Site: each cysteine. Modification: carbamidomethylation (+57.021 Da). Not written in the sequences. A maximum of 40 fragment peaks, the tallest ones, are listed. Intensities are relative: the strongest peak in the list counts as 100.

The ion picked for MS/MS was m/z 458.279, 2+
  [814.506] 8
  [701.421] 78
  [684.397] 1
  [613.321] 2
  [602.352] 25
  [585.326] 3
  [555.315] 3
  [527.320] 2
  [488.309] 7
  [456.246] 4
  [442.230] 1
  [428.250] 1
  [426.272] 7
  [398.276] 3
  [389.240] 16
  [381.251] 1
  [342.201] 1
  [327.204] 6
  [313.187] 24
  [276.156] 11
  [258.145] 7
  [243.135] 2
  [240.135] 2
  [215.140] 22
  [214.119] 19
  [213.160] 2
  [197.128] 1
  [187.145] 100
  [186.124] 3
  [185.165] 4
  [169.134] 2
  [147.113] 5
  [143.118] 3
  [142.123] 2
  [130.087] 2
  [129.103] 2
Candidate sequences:
1) TLVNVIEK (confidence 99%)
Modifications: none; Elemental formula: C41H74N10O13; Monoisotopic mass: 914.5437 Da; Explained intensity: 95%; Bonds covered: 7 of 7; Protein: Glutathione synthetase (LOC113494305, A0A7E5VJC9); Taxon: Trichoplusia ni; Order taken from the database: none
Peaks accounted for: 147.113 = y1 +K, 276.156 = y2 +E, 389.240 = y3 +I, 488.309 = y4 +V, 602.352 = y5 +N, 701.421 = y6 +V, 814.506 = y7 +L, 215.140 = b2 +TL, 428.250 = b4 +VN, 527.320 = b5 +V, 129.103 = y1-H2O, 130.087 = y1-NH3, 258.145 = y2-H2O, 585.326 = y5-NH3, 684.397 = y6-NH3, 197.128 = b2-H2O, 187.145 = a2, 185.165 = internal LV-CO, 186.124 = internal VN-CO, 213.160 = internal LV, 214.119 = internal VN, 243.135 = internal IE, 313.187 = internal VNV, 327.204 = internal LVN, 342.201 = internal VIE, 426.272 = internal LVNV, 456.246 = internal NVIE

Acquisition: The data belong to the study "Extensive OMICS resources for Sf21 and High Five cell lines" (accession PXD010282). Species listed for the study: Spodoptera frugiperda and Trichoplusia ni. Conditions of this sample: strain: High Five; material: cells; extract: tryptic peptides, high pH reversed-phase prefractionated; method: MaxQuant Andromeda peak list, HCD FTMS. The proteins underwent trypsin digestion. Fragment m/z values are singly charged equivalents where a charge could be assigned, and as recorded otherwise.